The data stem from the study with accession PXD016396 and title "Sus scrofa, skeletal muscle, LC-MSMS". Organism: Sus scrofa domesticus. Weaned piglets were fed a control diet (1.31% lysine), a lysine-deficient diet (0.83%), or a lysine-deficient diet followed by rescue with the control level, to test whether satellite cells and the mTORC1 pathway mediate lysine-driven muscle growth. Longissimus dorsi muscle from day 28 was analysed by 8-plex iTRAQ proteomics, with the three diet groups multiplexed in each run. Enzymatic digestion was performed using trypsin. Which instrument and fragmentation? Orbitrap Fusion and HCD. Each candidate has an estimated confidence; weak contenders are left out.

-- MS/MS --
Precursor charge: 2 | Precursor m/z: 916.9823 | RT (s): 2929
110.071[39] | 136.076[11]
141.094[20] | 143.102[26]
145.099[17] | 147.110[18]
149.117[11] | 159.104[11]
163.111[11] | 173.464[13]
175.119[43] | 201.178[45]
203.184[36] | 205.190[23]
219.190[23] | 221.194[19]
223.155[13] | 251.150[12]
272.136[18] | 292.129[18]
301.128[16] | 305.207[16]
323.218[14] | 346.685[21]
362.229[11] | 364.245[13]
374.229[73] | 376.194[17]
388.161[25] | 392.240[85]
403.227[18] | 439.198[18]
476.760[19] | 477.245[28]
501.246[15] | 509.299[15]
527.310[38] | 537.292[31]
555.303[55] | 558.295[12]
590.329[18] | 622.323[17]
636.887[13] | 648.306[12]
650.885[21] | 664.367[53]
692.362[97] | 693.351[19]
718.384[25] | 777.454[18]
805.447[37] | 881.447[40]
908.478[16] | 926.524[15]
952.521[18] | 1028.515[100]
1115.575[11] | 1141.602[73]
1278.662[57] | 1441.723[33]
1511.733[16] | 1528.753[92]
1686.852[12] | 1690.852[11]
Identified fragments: 175.119: y1 | 376.194: y3 | 477.245: y4 | 590.329: y5 | 718.384: y6 | 881.447: y7 | 1028.515: y8 | 1141.602: y9 | 1278.662: y10 | 1441.723: y11 | 392.240: b1 | 555.303: b2 | 692.362: b3 | 805.447: b4 | 952.521: b5 | 1115.575: b6 | 558.295: b6++ | 622.323: b7++ | 272.136: y2-NH3 | 537.292: b2-H2O | 364.245: a1 | 527.310: a2 | 664.367: a3 | 777.454: a4 | 908.478: prec-NH3++ | 223.155: int HI-CO | 251.150: int HI | 292.129: int YQ | 301.128: int YH | 439.198: int FYQ | 110.071: H immonium | 136.076: Y immonium
Candidate: [iTRAQ8plex]-SYHIFYQITSNR, probability 99%
Chemical formula: C77[13C]7H125N22[15N]O23 | Mass error: -1.3 ppm | Intensity explained: 60% | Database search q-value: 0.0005 | Precursor neutral mass: 1831.950 Da | Residues whose order the peaks leave open: S10-N11